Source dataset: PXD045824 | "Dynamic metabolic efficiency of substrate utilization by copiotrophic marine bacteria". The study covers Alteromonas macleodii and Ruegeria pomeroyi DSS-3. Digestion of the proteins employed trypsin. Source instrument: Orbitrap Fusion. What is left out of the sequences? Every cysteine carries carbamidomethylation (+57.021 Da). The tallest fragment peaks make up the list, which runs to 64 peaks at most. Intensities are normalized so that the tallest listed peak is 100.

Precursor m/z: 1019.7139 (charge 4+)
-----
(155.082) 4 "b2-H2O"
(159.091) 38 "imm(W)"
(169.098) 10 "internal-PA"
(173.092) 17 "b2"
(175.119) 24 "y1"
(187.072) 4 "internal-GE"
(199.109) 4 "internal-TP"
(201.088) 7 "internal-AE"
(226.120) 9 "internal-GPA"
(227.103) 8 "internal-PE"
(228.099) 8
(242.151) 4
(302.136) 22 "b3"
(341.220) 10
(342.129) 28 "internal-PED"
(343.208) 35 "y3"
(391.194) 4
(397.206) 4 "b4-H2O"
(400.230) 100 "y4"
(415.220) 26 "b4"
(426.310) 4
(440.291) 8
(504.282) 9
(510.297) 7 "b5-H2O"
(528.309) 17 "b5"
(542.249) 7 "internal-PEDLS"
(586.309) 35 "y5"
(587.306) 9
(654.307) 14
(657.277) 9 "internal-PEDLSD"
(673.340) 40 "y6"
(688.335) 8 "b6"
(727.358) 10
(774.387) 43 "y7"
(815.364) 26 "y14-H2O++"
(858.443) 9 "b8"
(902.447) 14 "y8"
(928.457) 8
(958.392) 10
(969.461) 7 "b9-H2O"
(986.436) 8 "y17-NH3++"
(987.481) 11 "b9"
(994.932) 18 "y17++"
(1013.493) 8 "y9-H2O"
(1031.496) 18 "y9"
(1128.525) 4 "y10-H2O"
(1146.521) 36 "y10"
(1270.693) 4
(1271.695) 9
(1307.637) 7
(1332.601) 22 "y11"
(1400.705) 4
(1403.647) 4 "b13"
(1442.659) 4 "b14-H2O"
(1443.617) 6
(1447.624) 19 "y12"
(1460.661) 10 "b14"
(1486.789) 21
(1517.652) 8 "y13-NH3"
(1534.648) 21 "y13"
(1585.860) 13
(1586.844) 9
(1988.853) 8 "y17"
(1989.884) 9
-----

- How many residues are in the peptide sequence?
  38 residues long.

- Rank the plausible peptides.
  TAELLCGLETGEEGPAITGSTPEDLSDWDEQTSWGPAR - firm, 99%